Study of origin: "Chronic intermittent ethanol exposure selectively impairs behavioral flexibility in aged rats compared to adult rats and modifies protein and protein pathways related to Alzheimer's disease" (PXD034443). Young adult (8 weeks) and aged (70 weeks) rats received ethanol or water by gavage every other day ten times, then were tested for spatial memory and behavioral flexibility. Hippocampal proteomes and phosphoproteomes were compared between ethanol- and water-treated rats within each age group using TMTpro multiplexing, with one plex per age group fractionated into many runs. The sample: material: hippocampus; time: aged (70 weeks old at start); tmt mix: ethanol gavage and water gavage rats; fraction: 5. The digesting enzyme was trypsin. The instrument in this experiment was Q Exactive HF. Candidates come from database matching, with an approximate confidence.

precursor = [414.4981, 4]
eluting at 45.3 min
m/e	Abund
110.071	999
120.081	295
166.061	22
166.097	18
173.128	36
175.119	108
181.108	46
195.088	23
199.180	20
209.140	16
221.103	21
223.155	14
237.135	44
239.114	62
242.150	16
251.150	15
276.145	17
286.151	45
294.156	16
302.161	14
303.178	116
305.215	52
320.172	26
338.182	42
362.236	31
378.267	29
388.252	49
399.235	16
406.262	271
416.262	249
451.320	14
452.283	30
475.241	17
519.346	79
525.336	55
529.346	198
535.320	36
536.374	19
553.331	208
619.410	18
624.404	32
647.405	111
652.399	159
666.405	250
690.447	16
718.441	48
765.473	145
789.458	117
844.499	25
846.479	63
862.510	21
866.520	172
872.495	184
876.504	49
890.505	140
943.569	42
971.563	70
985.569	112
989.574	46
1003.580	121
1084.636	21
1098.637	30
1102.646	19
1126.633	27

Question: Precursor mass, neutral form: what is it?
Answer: 1653.963 Da, found by subtracting 1.00728 from the m/z and multiplying the difference by 4.

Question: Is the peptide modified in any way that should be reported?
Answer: Yes. To report: a TMTpro tag on the N-terminus.

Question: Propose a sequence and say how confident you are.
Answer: (tmtpro)-TFVHTVHLLQR
Estimated confidence: firm, 99%

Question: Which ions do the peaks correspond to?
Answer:
110.071: immonium H
120.081: immonium F
175.119: y1
209.140: int. VH-CO
221.103: int. HT-H2O
223.155: int. HL-CO
237.135: int. VH
239.114: int. HT
242.150: int. LQ
251.150: int. HL
286.151: y2-NH3
303.178: y2
305.215: cleaved tag
320.172: int. VHT-H2O
338.182: int. VHT
378.267: a1
399.235: y3-NH3
406.262: b1
416.262: y3
475.241: int. HTVH
525.336: a2
529.346: y4
535.320: b2-H2O
553.331: b2
624.404: a3
652.399: b3
666.405: y5
765.473: y6
789.458: b4
862.510: a5
866.520: y7
872.495: b5-H2O
890.505: b5
971.563: b6-H2O
985.569: y8-H2O
989.574: b6
1003.580: y8
1084.636: y9-H2O
1098.637: a7
1102.646: y9
1126.633: b7

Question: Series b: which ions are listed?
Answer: b1, b2, b3, b4, b5, b6 and b7.